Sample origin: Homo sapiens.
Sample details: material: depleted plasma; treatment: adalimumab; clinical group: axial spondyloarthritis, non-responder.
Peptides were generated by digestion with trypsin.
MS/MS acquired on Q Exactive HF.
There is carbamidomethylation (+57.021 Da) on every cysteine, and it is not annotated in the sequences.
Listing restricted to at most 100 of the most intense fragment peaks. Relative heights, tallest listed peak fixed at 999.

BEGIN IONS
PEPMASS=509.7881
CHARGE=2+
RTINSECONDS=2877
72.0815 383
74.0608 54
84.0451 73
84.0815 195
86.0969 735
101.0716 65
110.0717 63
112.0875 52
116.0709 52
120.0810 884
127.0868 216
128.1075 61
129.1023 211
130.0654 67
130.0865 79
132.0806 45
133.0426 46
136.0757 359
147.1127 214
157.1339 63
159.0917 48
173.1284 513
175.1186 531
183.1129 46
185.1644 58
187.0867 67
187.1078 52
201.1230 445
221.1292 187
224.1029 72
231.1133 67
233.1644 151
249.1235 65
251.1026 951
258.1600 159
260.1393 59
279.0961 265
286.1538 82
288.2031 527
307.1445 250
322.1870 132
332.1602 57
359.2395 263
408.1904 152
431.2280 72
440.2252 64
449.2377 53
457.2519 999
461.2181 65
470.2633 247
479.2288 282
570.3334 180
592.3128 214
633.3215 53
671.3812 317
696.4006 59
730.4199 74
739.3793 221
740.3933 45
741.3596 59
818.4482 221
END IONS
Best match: VTFTIPANR
Confidence: firm, 99%
Calculated mass: 1017.5607 Da
Precursor error: +0.9 ppm
Intensity explained: 48%
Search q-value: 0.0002
Protein: Complement C3 (C3, P01024)
Residues: 86-94
Order not fixed by the main ion series: V1-T2, P6-N8
Fragment matches: imm(V) 72.0815, imm(T) 74.0608, imm(L/I) 86.0969, imm(R-NH3) 112.0875, imm(F) 120.0810, a2 173.1284, y1 175.1186, b2-H2O 183.1129, b2 201.1230, internal-TF-CO 221.1292, internal-TF-H2O 231.1133, internal-TF 249.1235, b4-H2O 431.2280, y4-NH3 440.2252, b4 449.2377, y4 457.2519, y5 570.3334, y6 671.3812, y7 818.4482